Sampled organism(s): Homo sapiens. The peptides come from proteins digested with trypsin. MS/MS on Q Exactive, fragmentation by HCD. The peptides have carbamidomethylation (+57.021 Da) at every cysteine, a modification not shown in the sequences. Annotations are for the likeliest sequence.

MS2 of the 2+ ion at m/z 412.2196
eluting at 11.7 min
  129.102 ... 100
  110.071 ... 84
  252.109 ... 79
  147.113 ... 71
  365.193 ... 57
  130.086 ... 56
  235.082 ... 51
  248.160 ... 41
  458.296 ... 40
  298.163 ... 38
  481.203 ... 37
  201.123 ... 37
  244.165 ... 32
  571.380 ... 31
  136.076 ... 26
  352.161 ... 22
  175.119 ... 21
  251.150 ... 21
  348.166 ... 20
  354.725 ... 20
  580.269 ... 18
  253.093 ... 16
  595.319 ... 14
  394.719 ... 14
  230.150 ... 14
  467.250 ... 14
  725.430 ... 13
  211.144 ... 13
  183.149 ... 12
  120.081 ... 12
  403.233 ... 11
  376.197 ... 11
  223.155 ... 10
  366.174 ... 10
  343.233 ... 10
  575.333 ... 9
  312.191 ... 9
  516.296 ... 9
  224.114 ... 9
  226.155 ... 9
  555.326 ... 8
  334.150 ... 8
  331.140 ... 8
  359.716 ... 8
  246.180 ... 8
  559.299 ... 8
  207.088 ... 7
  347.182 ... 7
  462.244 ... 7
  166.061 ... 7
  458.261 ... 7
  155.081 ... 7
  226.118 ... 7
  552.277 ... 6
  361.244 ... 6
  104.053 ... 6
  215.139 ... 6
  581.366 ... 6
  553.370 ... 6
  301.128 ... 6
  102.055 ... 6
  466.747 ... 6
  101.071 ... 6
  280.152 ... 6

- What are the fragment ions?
  - y1, 147.113
- y2, 244.165
- y3, 343.233
- y4, 458.261
- y5, 595.319
- y5^2, 298.163
- b3, 366.174
- b4, 481.203
- b5, 580.269
- y1-H2O, 129.102
- y1-NH3, 130.086
- y2-H2O, 226.155
- b3-H2O, 348.166
- a2, 201.123
- a5, 552.277
- int(HDV), 352.161
- immonium H, 110.071

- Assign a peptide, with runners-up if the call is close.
  DLHDVPK
Probability correct: 99%
Probably mixed in: NHLPLTK [z=2] - y2 248.160, b2 252.109, y3 361.244, b3 365.193, y4 458.296, b4 462.244, y5 571.380, b5 575.333